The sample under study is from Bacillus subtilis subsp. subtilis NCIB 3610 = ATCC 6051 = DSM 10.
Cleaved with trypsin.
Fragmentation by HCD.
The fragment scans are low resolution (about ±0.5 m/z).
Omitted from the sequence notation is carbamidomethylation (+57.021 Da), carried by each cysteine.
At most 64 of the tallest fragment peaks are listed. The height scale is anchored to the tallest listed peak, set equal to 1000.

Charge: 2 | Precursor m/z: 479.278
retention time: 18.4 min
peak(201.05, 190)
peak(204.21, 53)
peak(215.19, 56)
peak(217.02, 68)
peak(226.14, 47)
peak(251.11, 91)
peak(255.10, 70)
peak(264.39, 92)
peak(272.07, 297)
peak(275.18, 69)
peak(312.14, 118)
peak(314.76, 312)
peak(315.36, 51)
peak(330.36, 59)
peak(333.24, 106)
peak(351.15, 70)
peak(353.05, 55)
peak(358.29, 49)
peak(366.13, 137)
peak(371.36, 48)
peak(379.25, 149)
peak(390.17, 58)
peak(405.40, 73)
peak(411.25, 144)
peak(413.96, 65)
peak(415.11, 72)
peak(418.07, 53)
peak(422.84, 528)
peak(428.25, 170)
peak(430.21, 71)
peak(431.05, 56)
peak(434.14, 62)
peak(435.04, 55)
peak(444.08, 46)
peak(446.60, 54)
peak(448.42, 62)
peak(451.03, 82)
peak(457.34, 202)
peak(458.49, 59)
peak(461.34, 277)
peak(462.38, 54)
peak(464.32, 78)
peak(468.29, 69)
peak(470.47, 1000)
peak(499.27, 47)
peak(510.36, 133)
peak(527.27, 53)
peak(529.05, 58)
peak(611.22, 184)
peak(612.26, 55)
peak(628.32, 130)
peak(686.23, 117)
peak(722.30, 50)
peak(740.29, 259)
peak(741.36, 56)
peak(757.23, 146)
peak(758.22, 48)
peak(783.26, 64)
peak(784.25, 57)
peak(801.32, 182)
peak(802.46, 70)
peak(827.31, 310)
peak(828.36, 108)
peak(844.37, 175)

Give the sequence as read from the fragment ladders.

The precursor, m/z 479.278 with charge state 2+, has neutral mass 956.541 Da.

y series (read from the C-terminus; start 19.018, water plus a proton):
y2 272.07: +253.05 = possibly P + R (order not shown)
y3 428.25: +156.18 = R
y4 527.27: +99.02 = V
y5 628.32: +101.05 = T
y6 757.23: +128.91 = E
y7 844.37: +87.14 = S
Taking the last y ion from MH+ leaves 113.18 = L/I

b ladder as read from the N-terminus, with a proton (1.007) as the base:
b2 201.05: +200.04 = possibly A + E, or L/I + S, or T + V (order not shown)
b 686.23: +485.18 = an open gap
b 783.26: +97.03 = P
What remains between the final b ion and the whole peptide (MH+, less water)? 156.28 = R

The peptide LSETVRPR is the match, with a theoretical mass of 956.540 Da. Note that the steps do not separate L from I.

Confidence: 0.99
Assigned peaks: parent-H2O²⁺ (470.47) | y7²⁺ (422.84) | y5²⁺ (314.76) | y7-NH3 (827.31) | y2 (272.07) | y6-NH3 (740.29) | b2 (201.05) | y7 (844.37) | y3 (428.25) | y6²⁺ (379.25) | y6 (757.23) | y3-NH3 (411.25) | y5 (628.32) | b3-H2O (312.14) | b6 (686.23) | y7-NH3 M+1 (828.36) | y4²⁺ (264.39) | y2-NH3 (255.10) | b7 (783.26) | y6-NH3 M+1 (741.36) | y4 (527.27) | y6 M+1 (758.22)